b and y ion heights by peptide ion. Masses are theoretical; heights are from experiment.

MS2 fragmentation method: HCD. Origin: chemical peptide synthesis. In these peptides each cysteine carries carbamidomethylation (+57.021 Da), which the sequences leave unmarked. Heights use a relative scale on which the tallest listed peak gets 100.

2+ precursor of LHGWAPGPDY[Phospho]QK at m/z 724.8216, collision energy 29
m=147.1128;h=4 <y1>
m=251.1503;h=63 <b2>
m=275.1714;h=2 <y2>
m=308.1717;h=19 <b3>
m=442.6811;h=1 <y7++>
m=494.2510;h=14 <b4>
m=518.2010;h=7 <y3>
m=565.2881;h=43 <b5>
m=662.3409;h=1 <b6>
m=668.2795;h=36 <y11++>
m=719.3624;h=2 <b7>
m=730.2808;h=8 <y5>
m=787.3022;h=11 <y6>
m=884.3550;h=100 <y7>
m=931.4421;h=3 <b9>
m=955.3921;h=27 <y8>
m=1141.4714;h=11 <y9>
m=1174.4717;h=2 <b10>
m=1198.4929;h=59 <y10>
m=1302.5303;h=3 <b11>

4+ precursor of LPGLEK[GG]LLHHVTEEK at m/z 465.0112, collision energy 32
m=147.1128;h=39 <y1>
m=211.1441;h=7 <b2>
m=253.6265;h=2 <y4++>
m=268.1656;h=17 <b3>
m=276.1554;h=38 <y2>
m=303.1607;h=2 <y5++>
m=371.6901;h=31 <y6++>
m=381.2496;h=3 <b4>
m=405.1980;h=6 <y3>
m=440.2196;h=40 <y7++>
m=496.7616;h=23 <y8++>
m=506.2457;h=32 <y4>
m=510.2922;h=3 <b5>
m=530.6264;h=12 <y12+++>
m=549.6335;h=7 <y13+++>
m=553.3036;h=24 <y9++>
m=581.9844;h=100 <y14+++>
m=605.3141;h=32 <y5>
m=674.3726;h=18 <y10++>
m=738.8939;h=21 <y11++>
m=742.3730;h=50 <y6>
m=752.4301;h=10 <b6>
m=795.4359;h=27 <y12++>
m=823.9467;h=37 <y13++>
m=865.5142;h=11 <b7>
m=879.4319;h=20 <y7>
m=992.5160;h=7 <y8>
m=1105.6000;h=5 <y9>

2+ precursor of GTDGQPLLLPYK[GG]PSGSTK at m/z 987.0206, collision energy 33
m=147.1128;h=2 <y1>
m=159.0764;h=3 <b2>
m=248.1605;h=1 <y2>
m=274.1034;h=6 <b3>
m=331.1248;h=6 <b4>
m=392.2140;h=3 <y4>
m=459.1834;h=7 <b5>
m=479.2460;h=2 <y5>
m=539.7800;h=4 <y9++>
m=556.2361;h=2 <b6>
m=576.2988;h=79 <y6>
m=596.3220;h=1 <y10++>
m=669.3203;h=4 <b7>
m=757.9325;h=3 <y13++>
m=782.4043;h=7 <b8>
m=818.4366;h=16 <y7>
m=895.4883;h=5 <b9>
m=981.5000;h=5 <y8>
m=1078.5527;h=100 <y9>
m=1191.6368;h=29 <y10>
m=1304.7208;h=8 <y11>
m=1417.8049;h=2 <y12>
m=1514.8577;h=17 <y13>

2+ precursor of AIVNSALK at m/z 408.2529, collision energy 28
m=147.1128;h=5 <y1>
m=185.1284;h=45 <b2>
m=260.1969;h=10 <y2>
m=284.1969;h=2 <b3>
m=316.1923;h=4 <y6++>
m=331.2340;h=4 <y3>
m=372.7343;h=3 <y7++>
m=418.2660;h=9 <y4>
m=485.2718;h=3 <b5>
m=532.3090;h=24 <y5>
m=631.3774;h=100 <y6>
m=744.4614;h=3 <y7>

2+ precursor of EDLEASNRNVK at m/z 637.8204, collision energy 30
m=147.1128;h=39 <y1>
m=245.0768;h=60 <b2>
m=246.1812;h=5 <y2>
m=358.1609;h=25 <b3>
m=360.2242;h=4 <y3>
m=394.7223;h=9 <y7++>
m=459.2436;h=17 <y8++>
m=487.2035;h=11 <b4>
m=515.2334;h=3 <b9++>
m=515.7856;h=80 <y9++>
m=558.2406;h=3 <b5>
m=573.2991;h=17 <y10++>
m=630.3682;h=14 <y5>
m=717.4002;h=55 <y6>
m=788.4373;h=100 <y7>
m=915.4166;h=9 <b8>
m=917.4799;h=58 <y8>
m=1029.4596;h=15 <b9>
m=1030.5640;h=12 <y9>
m=1128.5280;h=31 <b10>

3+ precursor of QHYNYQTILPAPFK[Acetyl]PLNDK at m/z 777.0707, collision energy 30
m=147.1128;h=7 <y1>
m=266.1248;h=2 <b2>
m=353.6508;h=2 <b5++>
m=376.1827;h=6 <y3>
m=417.6801;h=5 <b6++>
m=429.1881;h=4 <b3>
m=468.2039;h=19 <b7++>
m=500.7767;h=94 <y8++>
m=524.7460;h=5 <b8++>
m=536.2953;h=10 <y9++>
m=543.2310;h=5 <b4>
m=584.8217;h=25 <y10++>
m=586.3195;h=66 <y5>
m=641.3637;h=15 <y11++>
m=706.2944;h=8 <b5>
m=756.4250;h=15 <y6>
m=834.3529;h=14 <b6>
m=903.4935;h=8 <y7>
m=935.4006;h=35 <b7>
m=977.5147;h=2 <b16++>
m=1000.5462;h=68 <y8>
m=1048.4846;h=34 <b8>
m=1071.5834;h=11 <y9>
m=1161.5687;h=22 <b9>
m=1168.6361;h=100 <y10>
m=1281.7201;h=9 <y11>